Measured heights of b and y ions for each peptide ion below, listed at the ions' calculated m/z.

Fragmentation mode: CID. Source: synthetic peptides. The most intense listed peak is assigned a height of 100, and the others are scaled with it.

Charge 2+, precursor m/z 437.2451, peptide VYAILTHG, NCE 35
<peaks>
'213.098' '2' "y2";
'263.139' '44' "b2";
'314.146' '8' "y3";
'334.176' '20' "b3";
'387.711' '3' "y7++";
'399.729' '10' "b7++";
'427.230' '25' "y4";
'447.260' '8' "b4";
'540.314' '21' "y5";
'560.344' '5' "b5";
'611.351' '100' "y6";
'661.392' '1' "b6";
'774.414' '5' "y7"
</peaks>

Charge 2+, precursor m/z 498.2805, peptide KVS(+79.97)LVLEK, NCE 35
<peaks>
'147.113' '20' "y1";
'228.171' '55' "b2";
'244.658' '2' "y4++";
'254.630' '1' "b4++";
'276.155' '41' "y2";
'304.164' '2' "b5++";
'360.706' '1' "b6++";
'389.239' '100' "y3";
'395.169' '19' "b3";
'425.228' '1' "b7++";
'434.233' '5' "y7++";
'488.308' '46' "y4";
'508.253' '2' "b4";
'601.392' '86' "y5";
'607.321' '44' "b5";
'720.406' '34' "b6";
'768.390' '86' "y6";
'849.448' '75' "b7";
'867.459' '61' "y7"
</peaks>

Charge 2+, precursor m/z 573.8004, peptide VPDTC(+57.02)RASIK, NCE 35
<peaks>
'197.128' '1' "b2";
'260.197' '1' "y2";
'312.155' '4' "b3";
'347.229' '1' "y3";
'413.203' '7' "b4";
'418.266' '24' "y4";
'444.206' '3' "b8++";
'475.740' '36' "y8++";
'500.748' '3' "b9++";
'524.266' '100' "y9++";
'729.335' '1' "b6";
'734.398' '3' "y6";
'800.372' '2' "b7";
'835.445' '11' "y7";
'887.404' '4' "b8";
'950.472' '10' "y8";
'1000.488' '17' "b9";
'1047.525' '3' "y9"
</peaks>

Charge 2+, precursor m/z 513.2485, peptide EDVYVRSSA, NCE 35
<peaks>
'177.087' '2' "y2";
'245.077' '10' "b2";
'264.119' '4' "y3";
'341.680' '12' "y6++";
'344.145' '13' "b3";
'381.693' '2' "b6++";
'391.214' '10' "y7++";
'420.220' '100' "y4";
'425.209' '5' "b7++";
'448.727' '5' "y8++";
'468.725' '13' "b8++";
'507.209' '1' "b4";
'519.289' '54' "y5";
'606.277' '10' "b5";
'682.352' '65' "y6";
'762.378' '5' "b6";
'781.420' '17' "y7";
'849.410' '1' "b7"
</peaks>

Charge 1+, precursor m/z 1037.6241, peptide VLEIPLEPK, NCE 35
<peaks>
'342.202' '8' "b3";
'373.208' '2' "y3";
'455.286' '8' "b4";
'552.339' '15' "b5";
'583.345' '100' "y5";
'665.423' '6' "b6";
'696.429' '34' "y6";
'794.466' '49' "b7";
'825.472' '6' "y7"
</peaks>

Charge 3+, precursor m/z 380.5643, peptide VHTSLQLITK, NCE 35
<peaks>
'147.113' '5' "y1";
'213.111' '2' "b4++";
'237.668' '15' "y4++";
'248.160' '10' "y2";
'269.653' '11' "b5++";
'301.697' '21' "y5++";
'333.682' '100' "b6++";
'338.182' '7' "b3";
'358.239' '5' "y6++";
'361.245' '44' "y3";
'390.224' '25' "b7++";
'425.214' '11' "b4";
'446.766' '15' "b8++";
'474.329' '79' "y4";
'497.290' '8' "b9++";
'520.809' '3' "y9++";
'538.298' '21' "b5";
'602.387' '20' "y5";
'666.357' '15' "b6";
'779.441' '2' "b7"
</peaks>

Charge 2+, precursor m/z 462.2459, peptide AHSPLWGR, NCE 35
<peaks>
'175.119' '3' "y1";
'209.103' '60' "b2";
'232.140' '3' "y2";
'296.135' '37' "b3";
'346.679' '3' "b6++";
'375.190' '1' "b7++";
'393.188' '2' "b4";
'418.220' '8' "y3";
'426.727' '10' "y7++";
'531.304' '3' "y4";
'628.357' '96' "y5";
'692.352' '2' "b6";
'715.389' '100' "y6";
'749.373' '2' "b7"
</peaks>

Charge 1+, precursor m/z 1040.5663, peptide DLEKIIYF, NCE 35
<peaks>
'358.161' '3' "b3";
'486.256' '11' "b4";
'599.340' '41' "b5";
'683.413' '4' "y5";
'712.424' '70' "b6";
'812.455' '3' "y6";
'875.487' '100' "b7";
'925.539' '5' "y7"
</peaks>

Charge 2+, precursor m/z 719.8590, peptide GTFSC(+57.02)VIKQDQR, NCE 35
<peaks>
'303.178' '69' "y2";
'393.177' '1' "b4";
'418.204' '9' "y3";
'523.774' '2' "y8++";
'546.263' '20' "y4";
'567.290' '12' "y9++";
'568.774' '2' "b10++";
'632.803' '2' "b11++";
'640.824' '14' "y10++";
'652.276' '2' "b6";
'674.358' '31' "y5";
'691.348' '5' "y11++";
'765.360' '4' "b7";
'787.442' '22' "y6";
'886.510' '9' "y7";
'893.455' '12' "b8";
'1021.514' '6' "b9";
'1046.541' '8' "y8";
'1133.573' '5' "y9";
'1136.541' '100' "b10";
'1264.599' '1' "b11"
</peaks>

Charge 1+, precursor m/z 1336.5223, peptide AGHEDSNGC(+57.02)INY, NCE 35
<peaks>
'395.167' '1' "b4";
'510.194' '8' "b5";
'597.226' '6' "b6";
'711.269' '14' "b7";
'740.303' '3' "y6";
'768.291' '13' "b8";
'827.335' '7' "y7";
'928.321' '48' "b9";
'942.362' '7' "y8";
'1041.405' '96' "b10";
'1071.405' '6' "y9";
'1155.448' '100' "b11";
'1208.464' '76' "y10";
'1265.485' '5' "y11"
</peaks>